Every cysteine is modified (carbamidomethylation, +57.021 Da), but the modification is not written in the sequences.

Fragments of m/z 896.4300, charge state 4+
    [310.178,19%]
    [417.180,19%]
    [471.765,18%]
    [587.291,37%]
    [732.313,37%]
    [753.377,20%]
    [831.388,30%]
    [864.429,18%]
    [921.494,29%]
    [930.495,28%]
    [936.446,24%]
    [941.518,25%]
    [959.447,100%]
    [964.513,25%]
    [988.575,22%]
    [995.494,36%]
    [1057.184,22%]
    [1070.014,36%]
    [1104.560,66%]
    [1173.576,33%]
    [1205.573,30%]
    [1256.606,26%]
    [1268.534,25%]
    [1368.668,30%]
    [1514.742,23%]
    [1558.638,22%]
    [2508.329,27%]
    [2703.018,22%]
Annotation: y(2) +YK 310.18; y(6) 753.38; y(10) 2+ 587.29; y(13) +FGH 1514.74; y(17) 2+ 995.49; y(19) 2+ +AF 1104.56; b(6) 732.31; b(7) +V 831.39; b(8) +Q 959.45; b(10) +LT 1173.58; b(21) 2+ 1205.57
Possible identities: {"LPNEDYVQLTSDAFAQYLFGHSSVFINSEYK": "probable, 90%"}
Backbone bonds with an ion: 10 of 30; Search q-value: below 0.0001; Protein: Staphylococcal nuclease domain-containing protein 1 (tsn-1, Q19328); Protein positions: 812-842; Observed mass: 3581.691 Da; Order not shown by the fragments: L1-Y6, L9-T10, S11-D12, A13-F14, A15-L18, F19-H21, S22-F25, I26-E29, Y30-K31

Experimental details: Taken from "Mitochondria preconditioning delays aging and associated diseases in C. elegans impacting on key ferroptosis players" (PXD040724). Origin (species): Caenorhabditis elegans. The digestion used trypsin. Analysis was carried out on Q Exactive.